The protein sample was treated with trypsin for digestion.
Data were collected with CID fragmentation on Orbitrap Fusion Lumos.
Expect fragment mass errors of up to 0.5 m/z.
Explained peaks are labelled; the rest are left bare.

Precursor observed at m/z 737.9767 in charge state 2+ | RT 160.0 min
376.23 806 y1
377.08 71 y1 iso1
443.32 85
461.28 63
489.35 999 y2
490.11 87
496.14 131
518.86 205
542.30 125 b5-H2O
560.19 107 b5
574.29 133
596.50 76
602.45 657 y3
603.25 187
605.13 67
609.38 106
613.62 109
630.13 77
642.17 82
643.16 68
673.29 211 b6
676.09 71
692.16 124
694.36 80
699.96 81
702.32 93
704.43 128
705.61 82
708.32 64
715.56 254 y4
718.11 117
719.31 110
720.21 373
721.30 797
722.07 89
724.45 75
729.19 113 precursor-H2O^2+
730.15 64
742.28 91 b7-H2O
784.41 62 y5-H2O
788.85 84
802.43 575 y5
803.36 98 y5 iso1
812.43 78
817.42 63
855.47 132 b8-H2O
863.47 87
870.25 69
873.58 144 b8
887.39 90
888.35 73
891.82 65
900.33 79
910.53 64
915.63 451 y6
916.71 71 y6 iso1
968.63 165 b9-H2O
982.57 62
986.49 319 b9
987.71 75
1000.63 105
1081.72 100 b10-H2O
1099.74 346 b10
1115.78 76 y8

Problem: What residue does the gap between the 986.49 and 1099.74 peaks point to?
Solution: Measured gap 113.25 versus residue mass 113.08: a match to leucine or isoleucine (L/I).

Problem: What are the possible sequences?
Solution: VPYSIISLLLK[TMT6plex] (very strong, 99%)

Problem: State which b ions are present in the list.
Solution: b5, b6, b8, b9 and b10.

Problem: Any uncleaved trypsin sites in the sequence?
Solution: Missed cleavages: none.